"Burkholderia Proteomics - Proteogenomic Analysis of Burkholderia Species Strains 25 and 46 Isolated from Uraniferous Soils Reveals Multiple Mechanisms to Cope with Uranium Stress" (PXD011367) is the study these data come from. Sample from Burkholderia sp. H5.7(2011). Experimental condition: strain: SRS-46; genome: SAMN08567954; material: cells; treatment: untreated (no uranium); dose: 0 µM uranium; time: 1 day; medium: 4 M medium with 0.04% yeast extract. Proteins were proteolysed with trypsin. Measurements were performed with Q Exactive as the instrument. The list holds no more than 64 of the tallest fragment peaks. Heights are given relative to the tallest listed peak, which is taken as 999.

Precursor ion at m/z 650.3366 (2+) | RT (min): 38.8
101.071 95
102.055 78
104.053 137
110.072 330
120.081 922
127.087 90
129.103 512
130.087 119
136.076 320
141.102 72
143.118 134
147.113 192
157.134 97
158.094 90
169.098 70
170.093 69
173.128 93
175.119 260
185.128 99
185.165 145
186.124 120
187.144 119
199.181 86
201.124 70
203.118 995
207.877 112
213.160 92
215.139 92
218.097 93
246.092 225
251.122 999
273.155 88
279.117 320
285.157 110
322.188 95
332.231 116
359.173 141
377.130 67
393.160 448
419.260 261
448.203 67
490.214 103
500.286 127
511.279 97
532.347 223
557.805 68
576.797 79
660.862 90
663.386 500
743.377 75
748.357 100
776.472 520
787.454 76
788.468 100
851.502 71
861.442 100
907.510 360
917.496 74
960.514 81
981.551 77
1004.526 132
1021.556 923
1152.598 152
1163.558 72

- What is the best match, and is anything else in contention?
  FMNMLMLSGKK [confident]

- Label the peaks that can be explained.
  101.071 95 unknown
102.055 78 unknown
104.053 137 Imm-M
110.072 330 unknown
120.081 922 Imm-F
127.087 90 unknown
129.103 512 y(1)-H2O
130.087 119 y(1)-NH3
136.076 320 unknown
141.102 72 unknown
143.118 134 unknown
147.113 192 y(1)
157.134 97 unknown
158.094 90 unknown
169.098 70 unknown
170.093 69 unknown
173.128 93 int LS-CO
175.119 260 unknown
185.128 99 unknown
185.165 145 unknown
186.124 120 int GK
187.144 119 unknown
199.181 86 unknown
201.124 70 int LS
203.118 995 unknown
207.877 112 unknown
213.160 92 unknown
215.139 92 unknown
218.097 93 int MN-CO
246.092 225 int MN
251.122 999 a(2)
273.155 88 int SGK
279.117 320 b(2)
285.157 110 unknown
322.188 95 unknown
332.231 116 y(3)
359.173 141 int NML
377.130 67 int MNM
393.160 448 b(3)
419.260 261 y(4)
448.203 67 unknown
490.214 103 int MNML
500.286 127 unknown
511.279 97 y(9)(2+)
532.347 223 y(5)
557.805 68 unknown
576.797 79 y(10)(2+)
660.862 90 unknown
663.386 500 y(6)
743.377 75 unknown
748.357 100 unknown
776.472 520 y(7)
787.454 76 unknown
788.468 100 unknown
851.502 71 unknown
861.442 100 unknown
907.510 360 y(8)
917.496 74 unknown
960.514 81 unknown
981.551 77 unknown
1004.526 132 y(9)-NH3
1021.556 923 y(9)
1152.598 152 y(10)
1163.558 72 unknown

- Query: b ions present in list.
  b2 and b3.

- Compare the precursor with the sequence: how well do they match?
  Against the calculated m/z of 650.3347, the error is +2.9 ppm.

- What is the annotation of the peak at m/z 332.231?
  At m/z 332.231: y(3), corresponding to the last 3 residues (GKK), charge 1+.